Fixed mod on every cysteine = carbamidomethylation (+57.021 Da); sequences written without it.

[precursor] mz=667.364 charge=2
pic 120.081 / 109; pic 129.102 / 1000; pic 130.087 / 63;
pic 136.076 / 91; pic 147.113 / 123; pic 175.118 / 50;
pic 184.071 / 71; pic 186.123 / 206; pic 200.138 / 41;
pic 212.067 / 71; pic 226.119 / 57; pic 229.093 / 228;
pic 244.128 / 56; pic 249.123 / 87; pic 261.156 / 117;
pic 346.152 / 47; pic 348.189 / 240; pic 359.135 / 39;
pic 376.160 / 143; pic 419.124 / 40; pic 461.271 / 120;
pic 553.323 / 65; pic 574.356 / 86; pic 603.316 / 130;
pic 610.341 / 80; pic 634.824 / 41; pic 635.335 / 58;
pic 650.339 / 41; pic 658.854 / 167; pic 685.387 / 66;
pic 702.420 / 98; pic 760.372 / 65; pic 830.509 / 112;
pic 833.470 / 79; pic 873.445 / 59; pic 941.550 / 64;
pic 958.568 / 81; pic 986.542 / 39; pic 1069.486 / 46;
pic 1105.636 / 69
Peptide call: NNFQKQLLSNK
Probability correct: 99%
Close rivals: none found
Calculated monoisotopic mass: 1332.7150 Da
Intensity explained: 73%
Backbone bonds with an ion: 10 of 10
Measured neutral mass: 1332.713 Da
Order taken from the database: none
Interpreted peaks:
- 120.08: immonium F
- 129.10: y1-H2O
- 130.09: y1-NH3
- 147.11: y1
- 212.07: b2-NH3
- 229.09: b2
- 244.13: y2-NH3
- 261.16: y2
- 348.19: y3
- 359.14: b3-NH3
- 376.16: b3
- 461.27: y4
- 553.32: y9++
- 574.36: y5
- 610.34: y10++
- 658.85: precursor-NH3++
- 685.39: y6-NH3
- 702.42: y6
- 760.37: b6
- 830.51: y7
- 958.57: y8
- 986.54: b8
- 1105.64: y9

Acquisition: Method used for fragmentation: HCD. Material: synthetic peptides.